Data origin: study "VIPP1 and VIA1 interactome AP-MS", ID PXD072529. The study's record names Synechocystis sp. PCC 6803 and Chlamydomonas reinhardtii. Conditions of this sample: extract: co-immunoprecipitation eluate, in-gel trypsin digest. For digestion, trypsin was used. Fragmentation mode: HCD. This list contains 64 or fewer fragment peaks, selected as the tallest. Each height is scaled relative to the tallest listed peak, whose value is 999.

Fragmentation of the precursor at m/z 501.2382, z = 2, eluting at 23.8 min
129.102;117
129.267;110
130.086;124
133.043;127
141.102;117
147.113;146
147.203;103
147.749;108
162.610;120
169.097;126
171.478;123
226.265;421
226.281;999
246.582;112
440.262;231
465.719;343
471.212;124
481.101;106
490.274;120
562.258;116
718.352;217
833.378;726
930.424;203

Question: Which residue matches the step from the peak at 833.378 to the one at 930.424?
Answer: The residue mass of proline (P) is 97.053, which matches the gap of 97.046.

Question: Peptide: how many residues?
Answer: 9 residues in total.

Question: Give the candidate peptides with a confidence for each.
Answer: APDYDHGVK - very high, 99%

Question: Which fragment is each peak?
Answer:
y1	147.113
y4	440.262
y6	718.352
y7	833.378
y8	930.424
y8++	465.719
b2	169.097
y1-H2O	129.102
y1-NH3	130.086
a2	141.102

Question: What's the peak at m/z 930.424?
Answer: The identity of the m/z 930.424 peak is y8: the last 8 residues (PDYDHGVK), charge 1+.

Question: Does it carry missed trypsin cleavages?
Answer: The peptide contains none.